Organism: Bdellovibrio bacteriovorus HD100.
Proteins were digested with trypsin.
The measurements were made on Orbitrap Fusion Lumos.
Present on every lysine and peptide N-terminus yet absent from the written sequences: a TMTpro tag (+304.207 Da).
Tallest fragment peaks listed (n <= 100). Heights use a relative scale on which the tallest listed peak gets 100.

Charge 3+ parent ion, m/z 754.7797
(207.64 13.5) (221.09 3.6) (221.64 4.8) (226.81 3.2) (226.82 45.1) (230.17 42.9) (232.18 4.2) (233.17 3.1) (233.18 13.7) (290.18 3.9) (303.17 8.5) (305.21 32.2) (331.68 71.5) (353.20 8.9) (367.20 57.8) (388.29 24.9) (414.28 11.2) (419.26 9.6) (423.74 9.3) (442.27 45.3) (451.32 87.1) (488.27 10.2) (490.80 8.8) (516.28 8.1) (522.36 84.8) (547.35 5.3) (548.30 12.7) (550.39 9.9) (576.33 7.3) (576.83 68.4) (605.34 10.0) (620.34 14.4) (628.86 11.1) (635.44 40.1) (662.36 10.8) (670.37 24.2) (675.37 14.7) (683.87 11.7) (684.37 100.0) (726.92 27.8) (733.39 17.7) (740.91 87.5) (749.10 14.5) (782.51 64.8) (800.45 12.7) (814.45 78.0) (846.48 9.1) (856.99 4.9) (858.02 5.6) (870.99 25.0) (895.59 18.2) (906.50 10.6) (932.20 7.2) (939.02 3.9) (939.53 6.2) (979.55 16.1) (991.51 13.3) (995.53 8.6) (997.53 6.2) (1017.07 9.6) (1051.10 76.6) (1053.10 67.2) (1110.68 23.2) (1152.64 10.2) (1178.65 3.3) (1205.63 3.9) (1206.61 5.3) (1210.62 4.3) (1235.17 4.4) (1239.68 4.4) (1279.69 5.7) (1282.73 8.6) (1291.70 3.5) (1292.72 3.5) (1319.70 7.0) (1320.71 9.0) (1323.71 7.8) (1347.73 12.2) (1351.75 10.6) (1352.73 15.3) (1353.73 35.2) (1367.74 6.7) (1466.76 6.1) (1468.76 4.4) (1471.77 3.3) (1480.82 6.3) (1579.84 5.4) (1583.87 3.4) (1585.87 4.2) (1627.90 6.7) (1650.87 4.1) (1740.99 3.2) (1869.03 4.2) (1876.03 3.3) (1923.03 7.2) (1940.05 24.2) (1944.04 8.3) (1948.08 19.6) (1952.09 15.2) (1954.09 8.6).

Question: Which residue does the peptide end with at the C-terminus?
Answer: K = lysine.

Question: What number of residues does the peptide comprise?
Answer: The peptide has 12 residues.

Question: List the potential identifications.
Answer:
1. NEKGDSQIFIAK: 99%

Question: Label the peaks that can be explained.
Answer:
451.32 y1
522.36 y2
635.44 y3
782.51 y4
895.59 y5
1110.68 y7
1282.73 y9
858.02 y10^2+
419.26 b1
548.30 b2
490.80 b3^2+
1152.64 b5
576.83 b5^2+
1239.68 b6
620.34 b6^2+
1367.74 b7
684.37 b7^2+
1480.82 b8
740.91 b8^2+
1627.90 b9
814.45 b9^2+
1740.99 b10
870.99 b10^2+
906.50 b11^2+
675.37 b7-H2O^2+
749.10 precursor-NH3^3+
305.21 whole tag

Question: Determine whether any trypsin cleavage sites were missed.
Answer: The chain stayed uncut after K3, which makes 1.

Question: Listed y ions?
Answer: y1, y2, y3, y4, y5, y7, y9 and y10.